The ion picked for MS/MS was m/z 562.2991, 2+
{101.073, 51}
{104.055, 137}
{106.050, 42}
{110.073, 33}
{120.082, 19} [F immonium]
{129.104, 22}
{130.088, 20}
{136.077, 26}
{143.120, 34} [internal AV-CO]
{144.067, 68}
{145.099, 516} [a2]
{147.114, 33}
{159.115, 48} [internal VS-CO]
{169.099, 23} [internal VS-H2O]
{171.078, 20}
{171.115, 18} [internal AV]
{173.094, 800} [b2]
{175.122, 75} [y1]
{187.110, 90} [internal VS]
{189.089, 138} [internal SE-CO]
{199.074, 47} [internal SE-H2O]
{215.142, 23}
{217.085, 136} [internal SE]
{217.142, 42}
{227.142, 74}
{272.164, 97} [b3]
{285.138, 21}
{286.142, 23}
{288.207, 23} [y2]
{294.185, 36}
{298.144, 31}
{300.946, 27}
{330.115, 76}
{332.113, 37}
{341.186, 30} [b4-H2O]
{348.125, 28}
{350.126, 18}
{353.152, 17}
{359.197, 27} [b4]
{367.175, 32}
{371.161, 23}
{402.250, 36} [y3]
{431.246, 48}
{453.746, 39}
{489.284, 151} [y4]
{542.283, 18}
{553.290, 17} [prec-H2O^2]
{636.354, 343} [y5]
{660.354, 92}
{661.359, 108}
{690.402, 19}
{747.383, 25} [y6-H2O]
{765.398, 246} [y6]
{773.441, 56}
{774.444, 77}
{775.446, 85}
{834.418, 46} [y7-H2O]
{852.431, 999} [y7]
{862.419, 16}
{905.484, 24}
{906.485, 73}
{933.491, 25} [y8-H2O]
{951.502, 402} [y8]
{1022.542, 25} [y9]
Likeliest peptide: TAVSEFSNIR
Probability correct: 99%
Mods: none | Molecular formula: C48H78N14O17 | Calculated monoisotopic mass: 1122.5669 Da | Intensity explained: 73% | Cleavages seen: 9 of 9 | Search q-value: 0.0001 | Observed mass: 1122.584 Da

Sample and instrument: Conditions of this sample: material: bacterial cells; medium: meat simulation medium; time: exponential growth phase. Peptides were produced with trypsin as the protease. Peptides were fragmented with HCD and the spectra were recorded on Q Exactive HF-X.